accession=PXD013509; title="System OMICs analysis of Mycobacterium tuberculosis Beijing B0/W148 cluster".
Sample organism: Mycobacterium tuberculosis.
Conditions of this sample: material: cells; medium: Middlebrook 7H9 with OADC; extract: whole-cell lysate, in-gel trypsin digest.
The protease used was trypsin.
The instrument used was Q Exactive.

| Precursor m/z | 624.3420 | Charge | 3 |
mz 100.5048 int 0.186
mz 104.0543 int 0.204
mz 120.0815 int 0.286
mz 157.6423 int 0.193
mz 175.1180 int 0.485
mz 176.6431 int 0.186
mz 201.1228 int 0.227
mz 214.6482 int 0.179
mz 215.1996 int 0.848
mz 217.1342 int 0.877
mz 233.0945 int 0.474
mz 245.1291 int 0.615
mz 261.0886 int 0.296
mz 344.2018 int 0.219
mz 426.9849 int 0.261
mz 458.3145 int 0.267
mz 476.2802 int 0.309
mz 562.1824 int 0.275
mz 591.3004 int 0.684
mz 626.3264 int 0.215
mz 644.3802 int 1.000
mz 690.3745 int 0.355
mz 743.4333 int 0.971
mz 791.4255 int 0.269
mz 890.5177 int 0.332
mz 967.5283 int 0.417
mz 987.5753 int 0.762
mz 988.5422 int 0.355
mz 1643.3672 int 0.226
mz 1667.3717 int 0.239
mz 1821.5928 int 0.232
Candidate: VPIPTGSVTDLTVDLSTR, probability 90%
Mods: none
Chemical formula: C81H139N21O29
Precursor mass error: -0.3 ppm
Intensity explained: 17%
Bond coverage: 5 of 17
Neutral mass: 1870.004 Da
Fragment ions:
  591.3004 y5
  175.1180 y1
  690.3745 y6
  476.2802 y4
  791.4255 y7